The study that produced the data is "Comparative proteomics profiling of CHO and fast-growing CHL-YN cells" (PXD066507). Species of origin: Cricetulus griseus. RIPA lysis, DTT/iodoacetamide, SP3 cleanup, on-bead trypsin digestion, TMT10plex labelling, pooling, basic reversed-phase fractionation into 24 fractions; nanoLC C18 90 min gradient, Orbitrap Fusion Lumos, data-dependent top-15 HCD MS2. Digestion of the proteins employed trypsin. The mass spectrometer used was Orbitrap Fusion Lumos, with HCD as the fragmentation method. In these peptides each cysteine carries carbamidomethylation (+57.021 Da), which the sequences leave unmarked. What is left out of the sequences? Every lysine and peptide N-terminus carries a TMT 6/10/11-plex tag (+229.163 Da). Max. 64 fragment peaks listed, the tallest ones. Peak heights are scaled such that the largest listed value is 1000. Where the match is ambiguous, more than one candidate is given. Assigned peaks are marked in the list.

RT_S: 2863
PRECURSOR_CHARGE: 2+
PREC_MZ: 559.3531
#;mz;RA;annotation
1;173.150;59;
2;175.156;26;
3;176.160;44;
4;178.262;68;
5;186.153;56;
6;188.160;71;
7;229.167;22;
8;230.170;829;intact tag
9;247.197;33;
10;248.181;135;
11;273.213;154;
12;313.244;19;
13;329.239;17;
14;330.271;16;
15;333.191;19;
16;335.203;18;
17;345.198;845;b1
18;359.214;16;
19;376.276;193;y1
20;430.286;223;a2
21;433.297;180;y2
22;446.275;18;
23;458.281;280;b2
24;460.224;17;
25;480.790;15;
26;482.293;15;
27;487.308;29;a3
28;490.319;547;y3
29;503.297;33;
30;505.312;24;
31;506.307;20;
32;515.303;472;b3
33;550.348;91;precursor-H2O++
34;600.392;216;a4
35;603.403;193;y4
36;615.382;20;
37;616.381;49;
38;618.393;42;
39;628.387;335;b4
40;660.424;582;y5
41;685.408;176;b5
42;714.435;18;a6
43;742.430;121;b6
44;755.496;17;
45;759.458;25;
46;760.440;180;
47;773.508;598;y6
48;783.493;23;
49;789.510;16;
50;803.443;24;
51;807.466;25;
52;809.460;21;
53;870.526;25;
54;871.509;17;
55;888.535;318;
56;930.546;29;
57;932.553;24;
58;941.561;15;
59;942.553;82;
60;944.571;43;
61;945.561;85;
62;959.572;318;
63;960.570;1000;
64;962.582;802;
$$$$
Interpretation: DLGLGGK (99%)
Formula: C44[13C]8H90N10[15N]2O14
Calculated monoisotopic mass: 1116.6909 Da
Mass error: +0.7 ppm
Precursor neutral mass: 1116.692 Da
Residues whose order the peaks leave open: none